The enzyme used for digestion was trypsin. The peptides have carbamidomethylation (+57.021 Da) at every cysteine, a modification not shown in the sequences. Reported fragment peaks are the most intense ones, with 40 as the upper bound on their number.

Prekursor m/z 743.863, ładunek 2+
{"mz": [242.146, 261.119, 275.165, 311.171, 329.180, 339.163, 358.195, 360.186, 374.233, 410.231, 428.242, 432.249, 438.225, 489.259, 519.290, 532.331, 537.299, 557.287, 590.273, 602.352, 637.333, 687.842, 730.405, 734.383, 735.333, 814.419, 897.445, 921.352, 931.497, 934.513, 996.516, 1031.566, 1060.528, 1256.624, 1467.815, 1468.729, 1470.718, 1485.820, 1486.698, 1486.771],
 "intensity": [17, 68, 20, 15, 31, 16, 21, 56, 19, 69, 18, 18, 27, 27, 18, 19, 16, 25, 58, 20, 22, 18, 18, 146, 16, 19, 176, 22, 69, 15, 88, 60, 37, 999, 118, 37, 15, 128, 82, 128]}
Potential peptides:
1. TEPYVYSQMIAGK - 90%
Theoretical neutral mass: 1485.7174 Da; Matched intensity: 57%; Bond coverage: 6 of 12; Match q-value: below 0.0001; Precursor neutral mass: 1485.711 Da; Residues the ladder does not order: T1-E2, P3-Y4, S7-Q8, M9-I10, A11-K13
Peak identities: y11 1256.624; y8 897.445; y7 734.383; y9 996.516; b5 590.273; int. PYV 360.186; y3 275.165; y5 519.290; int. IAG 242.146; b6-H2O 735.333